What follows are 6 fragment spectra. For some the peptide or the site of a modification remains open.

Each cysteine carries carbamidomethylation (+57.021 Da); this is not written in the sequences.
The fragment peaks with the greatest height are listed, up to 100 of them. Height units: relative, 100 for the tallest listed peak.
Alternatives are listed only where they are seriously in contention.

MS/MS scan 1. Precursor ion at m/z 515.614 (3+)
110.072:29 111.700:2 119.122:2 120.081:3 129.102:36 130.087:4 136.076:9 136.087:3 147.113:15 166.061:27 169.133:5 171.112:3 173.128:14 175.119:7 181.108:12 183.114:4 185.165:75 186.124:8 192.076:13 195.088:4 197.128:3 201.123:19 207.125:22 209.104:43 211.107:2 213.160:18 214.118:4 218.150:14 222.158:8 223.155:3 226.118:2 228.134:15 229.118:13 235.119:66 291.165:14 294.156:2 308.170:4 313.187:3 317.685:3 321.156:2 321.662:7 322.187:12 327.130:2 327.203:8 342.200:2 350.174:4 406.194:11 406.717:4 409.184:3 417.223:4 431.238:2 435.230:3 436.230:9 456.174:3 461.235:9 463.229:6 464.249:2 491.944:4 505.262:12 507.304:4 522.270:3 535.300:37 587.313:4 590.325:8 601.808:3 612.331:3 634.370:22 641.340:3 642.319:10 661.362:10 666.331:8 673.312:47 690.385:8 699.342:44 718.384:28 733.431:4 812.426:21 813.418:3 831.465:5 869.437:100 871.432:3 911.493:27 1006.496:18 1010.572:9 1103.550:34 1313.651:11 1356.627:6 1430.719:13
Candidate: LVEVPHPVPDNEAK picked at isotope +1
Assignment confidence: 90%
Mods: none; Chemical formula: C69H110N18O22; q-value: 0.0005; Protein's organism: Sordaria macrospora
Peak annotations: [(147.113, "y1"), (218.150, "y2"), (461.235, "y4"), (673.312, "y6"), (869.437, "y8"), (1006.496, "y9"), (1103.550, "y10"), (601.808, "y11 2+"), (666.331, "y12 2+"), (1430.719, "y13"), (213.160, "b2"), (342.200, "b3"), (129.102, "y1-H2O"), (130.087, "y1-NH3"), (201.123, "y2-NH3"), (1313.651, "y12-H2O"), (185.165, "a2"), (327.130, "internal PDN"), (431.238, "internal VPHP"), (456.174, "internal PDNE"), (463.229, "internal EVPH"), (110.072, "Imm-H")]

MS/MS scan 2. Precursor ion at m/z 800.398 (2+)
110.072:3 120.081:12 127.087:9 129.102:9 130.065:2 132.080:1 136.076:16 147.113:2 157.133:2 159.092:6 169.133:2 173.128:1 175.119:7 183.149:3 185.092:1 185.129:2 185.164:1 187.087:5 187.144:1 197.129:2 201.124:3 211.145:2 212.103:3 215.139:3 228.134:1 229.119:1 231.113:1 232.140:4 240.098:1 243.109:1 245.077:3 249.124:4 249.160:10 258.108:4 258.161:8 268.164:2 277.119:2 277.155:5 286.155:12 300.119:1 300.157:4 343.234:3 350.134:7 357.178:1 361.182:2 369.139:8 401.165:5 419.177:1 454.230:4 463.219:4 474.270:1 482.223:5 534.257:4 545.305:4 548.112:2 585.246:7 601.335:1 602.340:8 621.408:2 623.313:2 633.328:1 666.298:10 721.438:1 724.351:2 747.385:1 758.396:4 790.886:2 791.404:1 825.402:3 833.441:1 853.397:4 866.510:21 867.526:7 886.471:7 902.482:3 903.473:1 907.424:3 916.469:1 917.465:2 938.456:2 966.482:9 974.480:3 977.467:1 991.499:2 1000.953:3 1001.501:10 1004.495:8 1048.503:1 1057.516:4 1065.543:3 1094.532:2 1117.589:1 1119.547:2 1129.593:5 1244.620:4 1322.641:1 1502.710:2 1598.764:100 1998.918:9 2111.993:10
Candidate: YIEQVIETLM(ox)ESK picked at isotope +1
Assignment confidence: 75%
Peak annotations: [(147.113, "y1"), (623.313, "y5"), (724.351, "y6"), (853.397, "y7"), (966.482, "y8"), (1065.543, "y9"), (1322.641, "y11"), (277.155, "b2"), (534.257, "b4"), (633.328, "b5"), (129.102, "y1-H2O"), (902.482, "y8-CH4SO"), (1048.503, "y9-NH3"), (249.160, "a2"), (790.886, "prec-H2O 2+"), (791.404, "prec-NH3 2+"), (136.076, "Imm-Y")]

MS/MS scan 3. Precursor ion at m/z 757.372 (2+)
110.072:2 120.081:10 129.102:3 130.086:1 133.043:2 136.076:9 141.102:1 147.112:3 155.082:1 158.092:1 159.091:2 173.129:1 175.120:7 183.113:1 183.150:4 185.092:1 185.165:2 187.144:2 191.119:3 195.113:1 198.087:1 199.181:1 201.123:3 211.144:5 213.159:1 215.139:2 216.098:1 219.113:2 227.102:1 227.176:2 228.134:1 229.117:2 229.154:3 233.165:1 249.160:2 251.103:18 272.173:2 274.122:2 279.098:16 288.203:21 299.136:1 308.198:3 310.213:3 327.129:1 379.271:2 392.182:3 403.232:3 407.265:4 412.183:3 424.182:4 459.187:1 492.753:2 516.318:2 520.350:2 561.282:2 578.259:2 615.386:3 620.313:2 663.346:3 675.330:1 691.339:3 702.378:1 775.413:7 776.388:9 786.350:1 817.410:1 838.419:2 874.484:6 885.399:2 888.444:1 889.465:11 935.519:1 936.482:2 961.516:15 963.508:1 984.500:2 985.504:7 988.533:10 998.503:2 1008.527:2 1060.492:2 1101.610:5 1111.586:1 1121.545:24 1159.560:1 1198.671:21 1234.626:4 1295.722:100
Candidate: DYICSVCVIDLR picked at isotope +1
Assignment confidence: 90%
Mods: only the fixed ones; Chemical formula: C64H105N17O21S2; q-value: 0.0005; Protein's organism: Sordaria macrospora
Peak annotations: [(175.120, "y1"), (288.203, "y2"), (403.232, "y3"), (516.318, "y4"), (615.386, "y5"), (775.413, "y6"), (874.484, "y7"), (961.516, "y8"), (1121.545, "y9"), (561.282, "y9 2+"), (1234.626, "y10"), (279.098, "b2"), (392.182, "b3"), (158.092, "y1-NH3"), (251.103, "a2"), (133.043, "Imm-C(cam)"), (136.076, "Imm-Y")]

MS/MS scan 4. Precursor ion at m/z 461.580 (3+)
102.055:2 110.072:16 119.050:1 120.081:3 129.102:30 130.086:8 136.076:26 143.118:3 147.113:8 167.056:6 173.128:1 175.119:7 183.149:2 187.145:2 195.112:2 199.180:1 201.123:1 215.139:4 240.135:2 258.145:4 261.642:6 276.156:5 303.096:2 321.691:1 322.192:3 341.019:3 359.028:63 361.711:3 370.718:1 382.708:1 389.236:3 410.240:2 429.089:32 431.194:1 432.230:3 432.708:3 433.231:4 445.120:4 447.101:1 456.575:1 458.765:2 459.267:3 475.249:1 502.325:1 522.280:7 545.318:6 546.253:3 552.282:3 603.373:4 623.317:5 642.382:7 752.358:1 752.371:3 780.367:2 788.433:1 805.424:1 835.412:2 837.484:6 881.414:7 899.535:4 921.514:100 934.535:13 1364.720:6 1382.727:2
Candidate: (fo)-EYKPPHTIIEK
Assignment confidence: 80%
Peak annotations: [(147.113, "y1"), (276.156, "y2"), (389.236, "y3"), (502.325, "y4"), (603.373, "y5"), (370.718, "y6 2+"), (837.484, "y7"), (934.535, "y8"), (546.253, "b4"), (780.367, "b6"), (881.414, "b7"), (129.102, "y1-H2O"), (130.086, "y1-NH3"), (258.145, "y2-H2O"), (361.711, "y6-H2O 2+"), (410.240, "y7-H2O 2+"), (458.765, "y8-H2O 2+"), (303.096, "b2-H2O"), (431.194, "b3-H2O"), (752.371, "a6"), (1382.727, "prec"), (102.055, "Imm-E"), (110.072, "Imm-H"), (136.076, "Imm-Y"), (459.267, "y8-H2O 2+ isotope")]

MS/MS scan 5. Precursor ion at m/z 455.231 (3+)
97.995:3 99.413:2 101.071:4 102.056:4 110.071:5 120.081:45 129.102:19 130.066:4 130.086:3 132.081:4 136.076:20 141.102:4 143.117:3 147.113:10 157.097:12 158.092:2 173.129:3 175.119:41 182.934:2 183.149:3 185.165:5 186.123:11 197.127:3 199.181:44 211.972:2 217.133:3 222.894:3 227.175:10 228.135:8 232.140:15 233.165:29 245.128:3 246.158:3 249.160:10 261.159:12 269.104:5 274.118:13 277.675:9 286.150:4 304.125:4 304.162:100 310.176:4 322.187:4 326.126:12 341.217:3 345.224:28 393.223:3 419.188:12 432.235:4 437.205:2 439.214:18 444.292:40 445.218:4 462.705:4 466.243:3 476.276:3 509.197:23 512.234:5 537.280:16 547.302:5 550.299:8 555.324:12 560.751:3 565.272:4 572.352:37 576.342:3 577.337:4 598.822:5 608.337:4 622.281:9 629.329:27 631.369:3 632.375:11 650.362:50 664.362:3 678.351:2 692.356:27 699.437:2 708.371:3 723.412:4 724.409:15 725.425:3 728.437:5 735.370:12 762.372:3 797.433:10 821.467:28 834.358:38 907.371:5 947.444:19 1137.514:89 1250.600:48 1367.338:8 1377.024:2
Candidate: IINVTGDPIDER and a sodium ion in place of a proton (+21.982 Da), position not fixed by the fragments
Assignment confidence: 90%
Protein's organism: Sordaria macrospora
Peak annotations: [(175.119, "y1"), (304.162, "y2"), (419.188, "y3"), (629.329, "y5"), (462.705, "y8 2+"), (512.234, "y9 2+"), (1137.514, "y10"), (1250.600, "y11"), (227.175, "b2"), (341.217, "b3"), (735.370, "b7"), (158.092, "y1-NH3"), (286.150, "y2-H2O"), (907.371, "y8-NH3"), (560.751, "y10-NH3 2+"), (199.181, "a2"), (102.056, "Imm-E")]

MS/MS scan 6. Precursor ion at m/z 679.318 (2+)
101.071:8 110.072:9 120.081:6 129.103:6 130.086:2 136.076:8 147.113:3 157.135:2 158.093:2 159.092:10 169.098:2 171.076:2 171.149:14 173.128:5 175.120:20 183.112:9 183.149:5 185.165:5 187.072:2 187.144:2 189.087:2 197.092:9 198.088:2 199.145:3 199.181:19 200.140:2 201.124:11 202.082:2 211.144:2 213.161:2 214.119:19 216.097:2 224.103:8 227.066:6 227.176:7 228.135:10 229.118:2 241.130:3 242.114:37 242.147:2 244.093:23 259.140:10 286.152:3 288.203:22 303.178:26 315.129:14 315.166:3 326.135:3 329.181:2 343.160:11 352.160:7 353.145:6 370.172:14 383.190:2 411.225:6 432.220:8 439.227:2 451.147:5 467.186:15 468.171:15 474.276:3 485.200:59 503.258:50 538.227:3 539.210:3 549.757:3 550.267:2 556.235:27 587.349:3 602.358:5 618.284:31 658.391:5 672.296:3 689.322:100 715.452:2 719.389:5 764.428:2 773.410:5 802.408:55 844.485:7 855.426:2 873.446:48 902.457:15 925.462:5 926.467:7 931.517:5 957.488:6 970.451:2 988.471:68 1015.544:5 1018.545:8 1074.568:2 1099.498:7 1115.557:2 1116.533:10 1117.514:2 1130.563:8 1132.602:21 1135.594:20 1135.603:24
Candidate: (fo)-NVQDAIADAEQR
Assignment confidence: 60%
Peak annotations: [(175.120, "y1"), (303.178, "y2"), (432.220, "y3"), (503.258, "y4"), (618.284, "y5"), (689.322, "y6"), (802.408, "y7"), (873.446, "y8"), (988.471, "y9"), (1116.533, "y10"), (242.114, "b2"), (370.172, "b3"), (485.200, "b4"), (556.235, "b5"), (158.093, "y1-NH3"), (286.152, "y2-NH3"), (672.296, "y6-NH3"), (855.426, "y8-H2O"), (970.451, "y9-H2O"), (1099.498, "y10-NH3"), (549.757, "y10-H2O 2+"), (224.103, "b2-H2O"), (352.160, "b3-H2O"), (353.145, "b3-NH3"), (467.186, "b4-H2O"), (468.171, "b4-NH3"), (538.227, "b5-H2O"), (539.210, "b5-NH3"), (214.119, "a2"), (187.072, "internal DA"), (200.140, "internal VQ-CO"), (216.097, "internal QD-CO"), (228.135, "internal VQ"), (244.093, "internal QD"), (315.129, "internal QDA"), (343.160, "internal VQD"), (101.071, "Imm-Q")]

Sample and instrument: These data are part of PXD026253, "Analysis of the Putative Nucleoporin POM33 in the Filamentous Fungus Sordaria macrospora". Taxon: Sordaria macrospora. Digested with trypsin. Mass spectrometer used: Q Exactive HF. The software merged each recognised isotope cluster into one peak at charge 1.